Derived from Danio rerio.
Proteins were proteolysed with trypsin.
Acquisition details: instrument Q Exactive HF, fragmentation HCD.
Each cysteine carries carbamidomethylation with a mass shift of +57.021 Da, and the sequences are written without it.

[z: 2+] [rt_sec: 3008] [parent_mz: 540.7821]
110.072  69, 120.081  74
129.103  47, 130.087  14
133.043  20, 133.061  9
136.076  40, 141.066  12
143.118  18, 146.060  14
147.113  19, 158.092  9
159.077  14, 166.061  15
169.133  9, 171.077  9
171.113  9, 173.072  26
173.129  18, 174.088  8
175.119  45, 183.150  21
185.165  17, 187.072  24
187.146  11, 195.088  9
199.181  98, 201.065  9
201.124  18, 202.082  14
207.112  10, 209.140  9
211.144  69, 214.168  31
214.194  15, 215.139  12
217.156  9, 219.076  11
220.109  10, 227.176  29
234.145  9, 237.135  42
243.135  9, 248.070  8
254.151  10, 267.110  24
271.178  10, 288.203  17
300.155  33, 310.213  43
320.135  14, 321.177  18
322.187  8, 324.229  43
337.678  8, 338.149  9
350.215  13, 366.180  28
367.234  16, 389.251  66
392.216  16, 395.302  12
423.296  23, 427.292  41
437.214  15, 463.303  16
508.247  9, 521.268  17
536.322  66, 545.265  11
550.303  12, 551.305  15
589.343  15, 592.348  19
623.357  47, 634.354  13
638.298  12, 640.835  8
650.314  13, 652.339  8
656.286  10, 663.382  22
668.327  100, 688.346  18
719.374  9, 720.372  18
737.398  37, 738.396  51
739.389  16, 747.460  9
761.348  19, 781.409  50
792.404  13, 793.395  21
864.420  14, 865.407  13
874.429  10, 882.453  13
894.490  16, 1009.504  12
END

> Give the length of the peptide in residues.
It has 10 residues.

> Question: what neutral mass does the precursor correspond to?
1079.550 Da, the result of (m/z minus 1.00728) times 2.

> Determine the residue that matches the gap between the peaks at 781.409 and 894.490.
The peaks are 113.081 apart, matching leucine or isoleucine (L/I) with residue mass 113.084.

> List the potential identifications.
ADLIEFASSK (0.99)

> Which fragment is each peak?
y6	668.327
F immonium	120.081
y7	781.409
y1-H2O	129.103
b3	300.155
b2	187.072
y1	147.113
y3	321.177
y5-H2O	521.268
y4	392.216
y8	894.490
a2	159.077
y1-NH3	130.087
y6-H2O	650.314
y2	234.145

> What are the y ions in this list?
y1, y2, y3, y4, y6, y7 and y8.